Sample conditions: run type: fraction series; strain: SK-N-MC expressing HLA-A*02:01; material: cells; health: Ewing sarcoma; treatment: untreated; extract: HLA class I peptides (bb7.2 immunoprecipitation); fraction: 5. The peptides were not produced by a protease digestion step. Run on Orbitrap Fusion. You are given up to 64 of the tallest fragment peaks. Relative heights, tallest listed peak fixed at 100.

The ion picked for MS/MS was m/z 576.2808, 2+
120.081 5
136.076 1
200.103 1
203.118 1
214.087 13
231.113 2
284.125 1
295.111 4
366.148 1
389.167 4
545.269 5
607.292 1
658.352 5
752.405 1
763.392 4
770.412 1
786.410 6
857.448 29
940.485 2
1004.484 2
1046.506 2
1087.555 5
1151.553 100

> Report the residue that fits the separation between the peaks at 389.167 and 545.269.
It works out to 156.102, which fits arginine (R) (residue mass 156.101).

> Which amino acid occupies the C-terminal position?
Serine, i.e. S.

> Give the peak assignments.
389.167	y4
545.269	y5
658.352	y6
786.410	y7
857.448	y8
1004.484	y9
295.111	b2
366.148	b3
607.292	b5
763.392	b6
1046.506	b9
940.485	y9-64
231.113	b2-64
1151.553	parent
284.125	int(PGE)
120.081	imm(F)

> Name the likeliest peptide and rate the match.
FM[Oxidation]AQIRPGES - 0.99

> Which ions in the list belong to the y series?
y4, y5, y6, y7, y8 and y9.

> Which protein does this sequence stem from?
Reduced folate transporter (SLC19A1, P41440), residues 37 to 46.

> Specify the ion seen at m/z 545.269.
What appears at m/z 545.269 is y5, namely the last 5 residues (RPGES), charge 1+.